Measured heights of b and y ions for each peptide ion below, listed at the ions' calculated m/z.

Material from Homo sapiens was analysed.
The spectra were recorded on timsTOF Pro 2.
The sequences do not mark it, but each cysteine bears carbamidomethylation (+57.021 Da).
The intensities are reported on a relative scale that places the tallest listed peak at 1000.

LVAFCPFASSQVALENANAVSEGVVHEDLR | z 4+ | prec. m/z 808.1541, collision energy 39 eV
284.197,680 [b3]
288.203,1000 [y2]
403.230,546 [y3]
431.265,402 [b4]
462.749,227 [y8²⁺]
527.270,402 [y9²⁺]
532.273,649 [y4]
570.786,505 [y10²⁺]
591.296,773 [b5]
620.320,948 [y11²⁺]
655.839,340 [y12²⁺]
669.331,320 [y5]
712.860,237 [y13²⁺]
768.400,216 [y6]
805.400,845 [y15²⁺]
835.417,227 [b7]
869.921,227 [y16²⁺]
906.454,227 [b8]
924.490,422 [y8]
926.463,206 [y17²⁺]
961.982,598 [y18²⁺]
993.486,175 [b9]
1075.545,484 [y20²⁺]
1080.518,258 [b10]
1140.564,556 [y10]
1198.096,103 [y23²⁺]
1208.577,258 [b11]
1239.633,113 [y11]
1310.670,330 [y12]
1349.668,402 [b26²⁺]
1424.713,216 [y13]

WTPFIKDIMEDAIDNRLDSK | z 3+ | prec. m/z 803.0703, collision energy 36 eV
288.134,546 [b2]
366.704,709 [y6²⁺]
424.217,814 [y7²⁺]
462.256,698 [y4]
516.278,779 [y9²⁺]
618.357,558 [y5]
645.340,128 [b5]
703.833,896 [y12²⁺]
732.400,640 [y6]
760.375,116 [y13²⁺]
817.888,1000 [y14²⁺]
847.427,488 [y7]
881.936,709 [y15²⁺]
888.461,546 [b7]
938.478,291 [y16²⁺]
960.511,582 [y8]
1012.012,453 [y17²⁺]
1060.538,140 [y18²⁺]
1087.533,651 [b18²⁺]
1131.049,128 [b19²⁺]
1146.575,488 [y10]
1275.618,372 [y11]
1519.742,244 [y13]

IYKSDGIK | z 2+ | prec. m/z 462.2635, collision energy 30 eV
317.218,391 [y3]
432.245,318 [y4]
519.277,882 [y5]
607.309,255 [b5]
647.372,1000 [y6]
664.330,436 [b6]
777.414,109 [b7]
810.436,709 [y7]

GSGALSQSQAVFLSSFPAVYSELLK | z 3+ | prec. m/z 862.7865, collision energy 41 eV
273.119,93 [b4]
373.281,225 [y3]
386.203,78 [b5]
473.235,171 [b6]
510.292,1000 [y9²⁺]
583.826,93 [y10²⁺]
601.294,659 [b7]
688.326,457 [b8]
752.419,186 [y6]
816.385,426 [b9]
851.487,566 [y7]
887.422,93 [b10]
922.524,264 [y8]
986.490,395 [b11]
993.533,233 [y18²⁺]
1019.577,752 [y9]
1133.559,295 [b12]
1166.646,240 [y10]
1246.643,194 [b13]
1253.678,178 [y11]
1340.710,248 [y12]
1453.794,85 [y13]
1600.862,178 [y14]

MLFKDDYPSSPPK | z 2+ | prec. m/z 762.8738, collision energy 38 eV
244.166,260 [y2]
245.132,198 [b2]
341.218,672 [y3]
392.200,76 [b3]
428.250,359 [y4]
515.282,359 [y5]
612.335,1000 [y6]
635.322,160 [b5]
750.349,290 [b6]
775.398,160 [y7]
890.425,405 [y8]
913.412,389 [b7]
1005.452,183 [y9]
1133.547,260 [y10]
1184.529,76 [b10]
1280.616,496 [y11]
1281.582,634 [b11]

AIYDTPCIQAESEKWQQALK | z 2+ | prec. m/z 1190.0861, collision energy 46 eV
463.219,750 [b4]
564.266,357 [b5]
821.350,1000 [b7]
1117.600,554 [y9]
1262.572,411 [b11]

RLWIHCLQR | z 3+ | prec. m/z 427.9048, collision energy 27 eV
416.262,614 [y3]
456.272,398 [b3]
569.356,261 [b4]
576.292,568 [y4]
706.415,1000 [b5]
713.351,830 [y5]